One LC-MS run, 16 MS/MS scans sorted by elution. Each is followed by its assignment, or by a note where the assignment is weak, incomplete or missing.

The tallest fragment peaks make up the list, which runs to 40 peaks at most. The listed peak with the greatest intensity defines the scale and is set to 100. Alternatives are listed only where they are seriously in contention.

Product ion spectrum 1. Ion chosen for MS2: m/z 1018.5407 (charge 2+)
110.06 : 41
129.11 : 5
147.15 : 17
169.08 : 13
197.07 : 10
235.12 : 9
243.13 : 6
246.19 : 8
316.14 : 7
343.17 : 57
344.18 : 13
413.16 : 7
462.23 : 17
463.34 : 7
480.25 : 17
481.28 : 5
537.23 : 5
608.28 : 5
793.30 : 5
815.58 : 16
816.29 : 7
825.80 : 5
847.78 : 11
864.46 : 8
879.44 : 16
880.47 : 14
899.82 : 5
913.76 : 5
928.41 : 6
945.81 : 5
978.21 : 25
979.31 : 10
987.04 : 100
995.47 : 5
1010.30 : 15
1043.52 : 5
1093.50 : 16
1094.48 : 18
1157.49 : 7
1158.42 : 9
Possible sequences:
* RNM[+15.9949]INVALNN[+0.9840]GTLQHPVK - 75%
* RNM[+15.9949]INVALN[+0.9840]NGTLQHPVK - 10%
Peak assignments (first sequence): 110.06: imm. H, 147.15: y1, 243.13: a2, 246.19: y2, 343.17: y3, 462.23: y4-H2O, 463.34: y4-H2O 13C, 480.25: y4, 481.28: y4 13C, 608.28: y5, 815.58: b7, 879.44: y8, 928.41: b8, 1010.30: p-NH3²⁺, 1157.49: b10

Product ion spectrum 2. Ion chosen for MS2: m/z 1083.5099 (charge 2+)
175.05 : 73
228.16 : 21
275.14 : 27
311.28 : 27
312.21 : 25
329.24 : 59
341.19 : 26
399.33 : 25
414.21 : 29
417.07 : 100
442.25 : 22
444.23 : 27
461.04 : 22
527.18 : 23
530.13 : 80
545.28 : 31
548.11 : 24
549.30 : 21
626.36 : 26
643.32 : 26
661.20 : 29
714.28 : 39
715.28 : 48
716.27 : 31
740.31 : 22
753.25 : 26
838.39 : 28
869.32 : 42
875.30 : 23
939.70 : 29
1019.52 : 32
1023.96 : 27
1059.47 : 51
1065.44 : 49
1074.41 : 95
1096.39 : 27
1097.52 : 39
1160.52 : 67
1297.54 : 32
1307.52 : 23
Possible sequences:
* [+26.0157]-M[+15.9949]NELMAHHTGQSLEQIER - 85%
Monoisotopic mass: 2164.9994 Da; Share of listed intensity explained: 53%; Order not shown by the fragments: M1-E3, A6-H7, G10-E14, Q15-E17
Peak assignments: 175.05: y1, 417.07: b3, 527.18: y4-H2O, 530.13: b4, 545.28: y4, 643.32: b5-H2O, 661.20: b5, 714.28: b6-H2O, 715.28: b6-NH3, 753.25: y13²⁺, 869.32: b7, 875.30: y15²⁺ or b15²⁺, 1059.47: y9, 1074.41: p-H2O²⁺, 1160.52: y10, 1297.54: y11

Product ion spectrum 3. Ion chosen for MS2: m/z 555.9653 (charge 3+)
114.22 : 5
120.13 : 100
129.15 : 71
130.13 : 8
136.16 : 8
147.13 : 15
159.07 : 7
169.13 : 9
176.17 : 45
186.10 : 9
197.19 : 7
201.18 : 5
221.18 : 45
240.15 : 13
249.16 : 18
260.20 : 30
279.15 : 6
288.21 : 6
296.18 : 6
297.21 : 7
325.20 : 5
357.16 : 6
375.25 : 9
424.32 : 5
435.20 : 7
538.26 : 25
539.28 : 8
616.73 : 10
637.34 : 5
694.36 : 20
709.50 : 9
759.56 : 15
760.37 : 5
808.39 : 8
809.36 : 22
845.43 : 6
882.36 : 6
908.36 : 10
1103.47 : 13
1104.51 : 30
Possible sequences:
* FTGQKPVVN[+0.9840]GVYDLK - 95%
Monoisotopic mass: 1664.8774 Da; Share of listed intensity explained: 69%; Protein match: Uncharacterized protein (SPN3US_0022, G5DEB5); Order not shown by the fragments: F1-T2, G3-Q4, P6-V7
Peak assignments: 120.13: imm. F, 129.15: y1-H2O, 136.16: imm. Y, 147.13: y1, 221.18: a2, 249.16: b2, 260.20: y2, 288.21: b3-H2O, 357.16: y3-H2O, 375.25: y3, 538.26: y4, 539.28: y4 13C, 616.73: y11²⁺, 637.34: y5, 694.36: y6, 709.50: y13²⁺, 809.36: y7, 908.36: y8, 1104.51: y10

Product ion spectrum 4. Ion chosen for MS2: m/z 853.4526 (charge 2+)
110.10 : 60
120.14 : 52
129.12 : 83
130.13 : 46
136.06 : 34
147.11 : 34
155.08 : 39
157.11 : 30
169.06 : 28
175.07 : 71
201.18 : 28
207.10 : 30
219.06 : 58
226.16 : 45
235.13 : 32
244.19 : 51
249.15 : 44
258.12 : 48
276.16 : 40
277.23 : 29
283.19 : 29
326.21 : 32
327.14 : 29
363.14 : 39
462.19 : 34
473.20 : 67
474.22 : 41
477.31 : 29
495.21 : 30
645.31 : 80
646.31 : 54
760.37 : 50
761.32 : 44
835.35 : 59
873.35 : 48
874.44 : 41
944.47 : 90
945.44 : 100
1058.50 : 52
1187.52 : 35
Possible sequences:
* GVSFQEIAIDGDAVKR picked at isotope +1 - 99%
Monoisotopic mass: 1703.8842 Da; Share of listed intensity explained: 43%; Order not shown by the fragments: G1-V2, F4-I7, G11-D12, A13-K15
Peak assignments: 120.14: imm. F, 129.12: a2, 157.11: b2, 175.07: y1, 226.16: b3-H2O, 244.19: b3, 363.14: a4, 473.20: y4, 645.31: y6, 760.37: y7, 873.35: y8, 944.47: y9, 945.44: b9

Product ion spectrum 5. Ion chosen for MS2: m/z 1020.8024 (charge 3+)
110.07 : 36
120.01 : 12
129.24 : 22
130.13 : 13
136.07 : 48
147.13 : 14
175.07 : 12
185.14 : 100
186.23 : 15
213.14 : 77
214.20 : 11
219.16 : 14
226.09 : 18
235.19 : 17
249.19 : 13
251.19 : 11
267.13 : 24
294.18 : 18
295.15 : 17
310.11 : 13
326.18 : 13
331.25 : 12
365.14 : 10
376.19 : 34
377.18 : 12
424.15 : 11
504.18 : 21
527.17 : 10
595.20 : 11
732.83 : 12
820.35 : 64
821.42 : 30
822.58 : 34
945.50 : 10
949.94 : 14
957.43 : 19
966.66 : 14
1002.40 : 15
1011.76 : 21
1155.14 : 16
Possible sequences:
* VIYMEN[+0.9840]GHIVEHGDAGC[+57.0215]FAHPQTEAFK picked at isotope +2 - 90%
Monoisotopic mass: 3057.3749 Da; Share of listed intensity explained: 56%; Order not shown by the fragments: V1-I2, M4-H8, I9-A19, P21-Q22, T23-E24
Peak assignments: 110.07: imm. H, 120.01: imm. F, 136.07: imm. Y, 147.13: y1, 185.14: a2, 213.14: b2, 294.18: y2, 365.14: y3, 376.19: b3, 377.18: b3 13C, 595.20: y5, 820.35: y7, 821.42: y7 13C, 945.50: b8, 957.43: y8

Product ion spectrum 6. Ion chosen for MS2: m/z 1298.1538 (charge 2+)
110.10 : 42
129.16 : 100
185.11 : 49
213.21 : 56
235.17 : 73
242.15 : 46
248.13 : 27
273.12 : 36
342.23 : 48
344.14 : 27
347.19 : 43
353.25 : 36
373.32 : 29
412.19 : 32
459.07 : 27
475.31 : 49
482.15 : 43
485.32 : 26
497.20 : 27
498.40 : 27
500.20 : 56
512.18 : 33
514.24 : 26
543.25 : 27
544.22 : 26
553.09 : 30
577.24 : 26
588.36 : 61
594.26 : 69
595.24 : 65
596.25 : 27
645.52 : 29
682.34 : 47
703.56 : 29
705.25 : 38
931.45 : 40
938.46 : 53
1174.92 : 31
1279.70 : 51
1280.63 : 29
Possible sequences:
* VLESAIANAEH[+57.0215]NDGADIDDLKVTK - 35%
Peak assignments: 129.16: y1-H2O, 185.11: a2, 213.21: b2, 248.13: y2, 342.23: b3, 347.19: y3, 475.31: y4, 482.15: b5-H2O, 500.20: b5, 588.36: y5, 645.52: y12²⁺, 703.56: y6, 931.45: y8

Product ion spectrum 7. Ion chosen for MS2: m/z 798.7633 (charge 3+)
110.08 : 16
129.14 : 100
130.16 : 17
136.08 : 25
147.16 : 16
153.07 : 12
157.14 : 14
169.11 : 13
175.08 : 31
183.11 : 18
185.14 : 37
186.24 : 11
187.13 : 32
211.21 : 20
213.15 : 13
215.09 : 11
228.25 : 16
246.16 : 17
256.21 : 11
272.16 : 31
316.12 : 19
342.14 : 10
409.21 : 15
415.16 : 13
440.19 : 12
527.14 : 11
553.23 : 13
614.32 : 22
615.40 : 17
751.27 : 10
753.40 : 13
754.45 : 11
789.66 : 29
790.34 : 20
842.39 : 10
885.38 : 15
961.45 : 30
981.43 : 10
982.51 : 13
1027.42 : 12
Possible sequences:
* LVKPW[+31.9898]VGGYTGKDPLDNIYVK - 35%
Peak assignments: 129.14: y1-H2O, 136.08: imm. Y, 147.16: y1, 185.14: a2, 213.15: b2, 246.16: y2, 409.21: y3, 751.27: y6, 961.45: y8, 1027.42: y18²⁺

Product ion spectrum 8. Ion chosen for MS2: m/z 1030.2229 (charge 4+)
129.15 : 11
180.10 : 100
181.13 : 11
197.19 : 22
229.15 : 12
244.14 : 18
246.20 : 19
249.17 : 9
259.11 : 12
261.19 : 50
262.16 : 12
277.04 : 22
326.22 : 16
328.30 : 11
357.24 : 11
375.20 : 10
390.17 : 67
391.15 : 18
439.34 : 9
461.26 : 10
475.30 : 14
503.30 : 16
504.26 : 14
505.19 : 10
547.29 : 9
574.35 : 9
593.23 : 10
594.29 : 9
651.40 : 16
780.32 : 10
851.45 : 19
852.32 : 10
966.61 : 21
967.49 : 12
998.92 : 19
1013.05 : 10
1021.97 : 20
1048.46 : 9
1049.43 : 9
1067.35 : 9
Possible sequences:
* LM[+15.9949]EIAQQQHAQQQAGSADASANN[+0.9840]AKDDDVVDAEFEEVK - 20%
* LM[+15.9949]EIAQQQHAQQQAGSADASAN[+0.9840]NAKDDDVVDAEFEEVK - 20%
* LM[+15.9949]EIAQQQHAQQQAGSADASANNAKDDDVVDAEFEEVK picked at isotope +1 - 15%
* LM[+15.9949]EIAQQQHAQQQ[+0.9840]AGSADASANNAKDDDVVDAEFEEVK - 5%
Peak assignments (first sequence): 129.15: y1-H2O, 229.15: y2-NH3, 246.20: y2, 261.19: b2, 326.22: y5²⁺, 357.24: y3-H2O, 375.20: y3, 390.17: b3, 391.15: b3 13C, 475.30: a4, 503.30: b4, 504.26: y4, 574.35: b5, 651.40: y5, 780.32: y6, 851.45: y7, 852.32: y7 13C, 966.61: y8, 967.49: y8 13C

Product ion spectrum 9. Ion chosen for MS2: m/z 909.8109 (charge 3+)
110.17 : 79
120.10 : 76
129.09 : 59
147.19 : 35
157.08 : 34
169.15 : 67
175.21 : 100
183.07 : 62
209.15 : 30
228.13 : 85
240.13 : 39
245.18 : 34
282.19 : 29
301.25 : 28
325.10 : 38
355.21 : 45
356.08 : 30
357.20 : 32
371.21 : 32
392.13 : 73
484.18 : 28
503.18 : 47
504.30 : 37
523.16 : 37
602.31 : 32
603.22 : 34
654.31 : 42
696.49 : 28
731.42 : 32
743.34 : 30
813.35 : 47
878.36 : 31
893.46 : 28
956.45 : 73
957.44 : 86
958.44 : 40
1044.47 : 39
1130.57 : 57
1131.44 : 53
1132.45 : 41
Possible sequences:
* LKEYHAAPALQGFGISSPEQ[+0.9840]VSAAVR - 75%
Peak assignments: 110.17: imm. H, 120.10: imm. F, 157.08: y1-H2O, 175.21: y1, 371.21: b3, 503.18: y5, 602.31: y6, 654.31: b5-NH3, 731.42: y7, 813.35: b7, 893.46: b8-NH3, 957.44: y9, 958.44: y9 13C, 1044.47: y10

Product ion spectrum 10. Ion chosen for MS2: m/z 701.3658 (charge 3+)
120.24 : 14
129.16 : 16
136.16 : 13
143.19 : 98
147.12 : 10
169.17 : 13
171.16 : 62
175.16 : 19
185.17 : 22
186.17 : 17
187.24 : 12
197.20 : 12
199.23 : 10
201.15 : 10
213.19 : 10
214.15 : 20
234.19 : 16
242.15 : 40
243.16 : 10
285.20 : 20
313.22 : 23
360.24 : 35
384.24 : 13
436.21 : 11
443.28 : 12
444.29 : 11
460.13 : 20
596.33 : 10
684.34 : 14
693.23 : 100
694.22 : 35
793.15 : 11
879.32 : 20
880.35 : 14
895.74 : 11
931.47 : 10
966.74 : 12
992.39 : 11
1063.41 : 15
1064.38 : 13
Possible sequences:
* AVAAAVEELK[+57.0215]ALSVPC[+57.0215]SDSK - 65%
Peak assignments: 129.16: y1-H2O, 143.19: a2, 147.12: y1, 171.16: b2, 175.16: y3²⁺, 214.15: a3, 234.19: y2, 242.15: b3, 285.20: a4, 313.22: b4, 384.24: b5, 436.21: y4, 596.33: y5, 693.23: y6, 694.22: y6 13C, 879.32: y8, 880.35: y8 13C, 895.74: y16²⁺, 931.47: y17²⁺, 966.74: y18²⁺, 992.39: y9, 1063.41: y10, 1064.38: y10 13C

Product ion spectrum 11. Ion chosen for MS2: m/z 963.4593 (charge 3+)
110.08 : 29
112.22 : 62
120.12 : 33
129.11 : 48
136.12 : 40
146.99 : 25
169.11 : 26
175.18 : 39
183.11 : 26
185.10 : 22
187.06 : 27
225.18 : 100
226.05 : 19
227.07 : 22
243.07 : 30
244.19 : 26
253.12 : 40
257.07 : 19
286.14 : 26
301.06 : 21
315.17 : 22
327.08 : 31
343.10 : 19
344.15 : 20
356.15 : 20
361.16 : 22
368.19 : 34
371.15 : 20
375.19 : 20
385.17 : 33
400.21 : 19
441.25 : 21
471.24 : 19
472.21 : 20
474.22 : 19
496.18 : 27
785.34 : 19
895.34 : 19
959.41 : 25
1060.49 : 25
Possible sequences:
* [+26.0157]-LLDQFNNPDNPYAHYTTTGPEIWR - 40%
Peak assignments: 110.08: imm. H, 120.12: imm. F, 136.12: imm. Y, 175.18: y1, 225.18: a2, 253.12: b2, 343.10: y2-H2O, 344.15: y2-NH3, 361.16: y2, 368.19: b3, 474.22: y3, 496.18: b4, 959.41: y8, 1060.49: y9

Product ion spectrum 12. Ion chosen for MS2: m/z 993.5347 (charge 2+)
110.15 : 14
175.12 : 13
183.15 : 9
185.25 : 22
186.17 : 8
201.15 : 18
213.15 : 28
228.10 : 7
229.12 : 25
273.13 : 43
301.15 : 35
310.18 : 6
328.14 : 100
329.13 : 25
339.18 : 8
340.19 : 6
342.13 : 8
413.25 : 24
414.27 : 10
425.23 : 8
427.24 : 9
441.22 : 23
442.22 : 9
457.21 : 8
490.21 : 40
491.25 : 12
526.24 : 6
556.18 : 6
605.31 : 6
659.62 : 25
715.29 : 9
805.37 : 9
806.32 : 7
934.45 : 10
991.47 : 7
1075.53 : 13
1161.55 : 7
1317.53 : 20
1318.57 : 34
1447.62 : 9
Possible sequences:
* LVDIVEPTEK[+57.0215]TVDALMR - 70%
Peak assignments: 175.12: y1, 185.25: a2, 213.15: b2, 310.18: b3-H2O, 328.14: b3, 413.25: a4, 441.22: b4, 442.22: b4 13C, 490.21: y4, 491.25: y4 13C, 605.31: y5, 659.62: y11²⁺, 805.37: y7, 1317.53: y11

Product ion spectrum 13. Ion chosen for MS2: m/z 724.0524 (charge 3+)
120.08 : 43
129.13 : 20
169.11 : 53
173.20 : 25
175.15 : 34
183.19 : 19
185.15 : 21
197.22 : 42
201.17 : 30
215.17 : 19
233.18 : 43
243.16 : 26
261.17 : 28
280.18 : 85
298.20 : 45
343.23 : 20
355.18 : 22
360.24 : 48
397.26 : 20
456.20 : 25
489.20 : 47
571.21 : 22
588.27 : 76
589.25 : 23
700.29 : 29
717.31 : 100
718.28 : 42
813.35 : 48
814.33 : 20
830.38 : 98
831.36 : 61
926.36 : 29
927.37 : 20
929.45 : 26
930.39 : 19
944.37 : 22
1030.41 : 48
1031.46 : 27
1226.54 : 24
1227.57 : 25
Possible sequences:
* IFTEDGVS[-18.0106]IPVTVIEVEANR - 30%
* IFTED[-18.0106]GVSIPVTVIEVEANR - 25%
* IFT[-18.0106]EDGVSIPVTVIEVEANR - 20%
* IFTE[-18.0106]DGVSIPVTVIEVEANR - 10%
Peak assignments (first sequence): 120.08: imm. F, 175.15: y1, 233.18: a2, 243.16: b2-H2O, 261.17: b2, 343.23: y3-NH3, 360.24: y3, 489.20: y4, 571.21: y5-NH3 or b11²⁺, 588.27: y5, 589.25: y5 13C, 700.29: y6-NH3, 717.31: y6, 718.28: y6 13C, 813.35: b8-H2O or y7-NH3, 830.38: y7, 926.36: b9-H2O, 927.37: b9-H2O 13C, 929.45: y8, 930.39: y8 13C, 944.37: b9, 1030.41: y9, 1031.46: y9 13C, 1226.54: y11

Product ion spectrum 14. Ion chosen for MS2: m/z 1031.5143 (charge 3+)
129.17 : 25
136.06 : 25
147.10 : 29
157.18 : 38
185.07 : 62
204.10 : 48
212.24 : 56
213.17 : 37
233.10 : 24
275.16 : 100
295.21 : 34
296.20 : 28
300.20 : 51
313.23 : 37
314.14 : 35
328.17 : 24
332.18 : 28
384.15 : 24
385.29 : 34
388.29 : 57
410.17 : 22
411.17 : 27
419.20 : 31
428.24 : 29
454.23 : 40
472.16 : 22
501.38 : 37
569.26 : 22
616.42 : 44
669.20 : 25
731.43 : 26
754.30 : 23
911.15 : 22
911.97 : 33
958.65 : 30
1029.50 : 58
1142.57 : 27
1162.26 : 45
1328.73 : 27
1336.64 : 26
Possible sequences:
* LADPNTASPYASYLQ[+0.9840]YGHIANIDDIIAGK - 45%
* LADPN[+0.9840]TASPYASYLQYGHIANIDDIIAGK - 45%
Peak assignments (first sequence): 129.17: y1-H2O or y3-H2O²⁺, 136.06: imm. Y, 147.10: y1, 157.18: a2, 185.07: b2, 204.10: y2, 275.16: y3, 300.20: b3, 388.29: y4, 501.38: y5, 616.42: y6, 669.20: y13²⁺, 731.43: y7, 958.65: y9, 1029.50: y10, 1142.57: y11, 1162.26: y21²⁺, 1336.64: y13

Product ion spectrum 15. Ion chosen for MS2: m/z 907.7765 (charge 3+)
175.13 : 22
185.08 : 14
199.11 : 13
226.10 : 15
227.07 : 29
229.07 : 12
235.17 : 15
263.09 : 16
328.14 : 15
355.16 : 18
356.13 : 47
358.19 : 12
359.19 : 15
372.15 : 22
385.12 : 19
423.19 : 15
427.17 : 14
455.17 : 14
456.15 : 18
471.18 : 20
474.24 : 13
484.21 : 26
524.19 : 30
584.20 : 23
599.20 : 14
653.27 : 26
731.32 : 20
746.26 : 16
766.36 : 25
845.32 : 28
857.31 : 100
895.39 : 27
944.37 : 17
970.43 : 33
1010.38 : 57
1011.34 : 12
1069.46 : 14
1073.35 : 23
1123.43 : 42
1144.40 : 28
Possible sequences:
* AHYVLM[+15.9949]NVEAPQ[+0.9840]EVIDELETTFR - 90%
Monoisotopic mass: 2720.3003 Da; Share of listed intensity explained: 48%; Order not shown by the fragments: A1-Y3, P11-V14, T21-F22
Peak assignments: 175.13: y1, 372.15: b3, 423.19: y3, 471.18: b4, 524.19: y4, 584.20: b5, 653.27: y5, 731.32: b6, 766.36: y6, 845.32: b7, 895.39: y7, 944.37: b8, 1010.38: y8, 1011.34: y8 13C, 1069.46: y18²⁺, 1073.35: b9, 1123.43: y9, 1144.40: b10

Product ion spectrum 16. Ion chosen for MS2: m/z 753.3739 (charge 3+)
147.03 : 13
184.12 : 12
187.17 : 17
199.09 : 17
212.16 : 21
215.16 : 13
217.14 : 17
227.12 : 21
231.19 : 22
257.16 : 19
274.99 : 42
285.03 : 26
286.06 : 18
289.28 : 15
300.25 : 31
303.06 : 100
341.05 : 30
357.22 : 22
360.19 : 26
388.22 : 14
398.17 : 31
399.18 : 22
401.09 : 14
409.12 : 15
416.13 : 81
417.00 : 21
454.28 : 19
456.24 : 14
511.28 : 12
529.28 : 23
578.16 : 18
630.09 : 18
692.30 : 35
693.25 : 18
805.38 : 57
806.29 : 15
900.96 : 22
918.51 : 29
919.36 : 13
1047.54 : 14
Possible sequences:
* [+42.0106]-EMLIADGIDPNELLNSMAAAK - 70%
Peak assignments: 147.03: y1, 274.99: a2, 285.03: b2-H2O, 289.28: y3, 303.06: b2, 360.19: y4, 388.22: a3, 398.17: b3-H2O, 416.13: b3, 417.00: b3 13C, 511.28: b4-H2O, 529.28: b4, 578.16: y6, 630.09: y12²⁺, 692.30: y7, 693.25: y7 13C, 805.38: y8, 806.29: y8 13C, 918.51: y9, 919.36: y9 13C, 1047.54: y10

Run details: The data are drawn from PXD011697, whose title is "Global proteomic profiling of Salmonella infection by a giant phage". Source species: Salmonella phage SPN3US. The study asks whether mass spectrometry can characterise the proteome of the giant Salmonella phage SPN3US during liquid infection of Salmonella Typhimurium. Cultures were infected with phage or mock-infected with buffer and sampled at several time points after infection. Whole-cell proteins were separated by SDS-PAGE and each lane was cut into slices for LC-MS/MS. Cells pelleted, boiled in SDS buffer, separated on 12% SDS-PAGE, each lane cut into six slices, reduced (TCEP), alkylated (iodoacetamide), trypsin digested in gel; HPLC-ESI-MS/MS on Orbitrap Fusion Lumos. Sample details: material: cells; medium: M9CA medium with glucose. Proteins were digested with trypsin. Source instrument: Orbitrap Fusion Lumos. The fragment scans are low resolution (about ±0.5 m/z).